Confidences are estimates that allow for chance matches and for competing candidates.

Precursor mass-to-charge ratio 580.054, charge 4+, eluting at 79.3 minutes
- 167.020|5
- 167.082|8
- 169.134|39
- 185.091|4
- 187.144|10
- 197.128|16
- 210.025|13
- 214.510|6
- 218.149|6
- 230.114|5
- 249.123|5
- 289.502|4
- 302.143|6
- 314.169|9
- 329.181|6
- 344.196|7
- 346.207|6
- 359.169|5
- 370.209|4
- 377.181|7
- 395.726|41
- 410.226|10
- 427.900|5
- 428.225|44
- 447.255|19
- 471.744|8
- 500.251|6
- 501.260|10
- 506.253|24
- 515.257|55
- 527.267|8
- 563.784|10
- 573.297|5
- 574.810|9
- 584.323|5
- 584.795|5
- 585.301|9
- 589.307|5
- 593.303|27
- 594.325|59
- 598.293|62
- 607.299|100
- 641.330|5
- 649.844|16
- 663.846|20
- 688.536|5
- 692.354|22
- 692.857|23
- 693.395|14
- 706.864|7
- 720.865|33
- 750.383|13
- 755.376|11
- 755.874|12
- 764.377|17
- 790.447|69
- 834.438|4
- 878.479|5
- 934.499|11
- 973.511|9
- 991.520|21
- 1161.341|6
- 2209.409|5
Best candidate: RAGRGEIDSSPSLGGSPVFTQAK
Match probability: 99%
Also possible: none
Molecular formula: C98H161N31O34; Theoretical neutral mass: 2316.1822 Da; Bonds covered: 15 of 22; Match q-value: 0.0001; Stretches of unproven order: R1-E6, I7-D8, A22-K23
Interpreted peaks: 218.149 y2, 346.207 y3, 447.255 y4, 594.325 y5, 693.395 y6, 790.447 y7, 395.726 y7 2+, 934.499 y9, 991.520 y10, 314.169 b6 2+, 428.225 b8 2+, 471.744 b9 2+, 515.257 b10 2+, 563.784 b11 2+, 607.299 b12 2+, 663.846 b13 2+, 692.354 b14 2+, 720.865 b15 2+, 764.377 b16 2+, 329.181 y3-NH3, 973.511 y10-H2O, 506.253 b10-H2O 2+, 598.293 b12-H2O 2+, 755.376 b16-H2O 2+, 755.874 b16-NH3 2+, 167.082 SP-H2O internal, 169.134 PV-CO internal, 185.091 SP internal, 197.128 PV internal, 230.114 TQ internal, 249.123 FT internal, 344.196 PVF internal, 359.169 FTQ-H2O internal, 377.181 FTQ internal, 692.857 b14 2+ 13C

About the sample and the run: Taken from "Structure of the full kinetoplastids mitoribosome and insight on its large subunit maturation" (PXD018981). Species in the dataset: Leishmania tarentolae and Trypanosoma cruzi cruzi. Proteins precipitated in cold ammonium acetate/methanol, digested with trypsin, analysed by nanoLC-MS/MS on a Q Exactive Plus with EASY-nanoLC 1000, label-free. Proteins were digested with trypsin.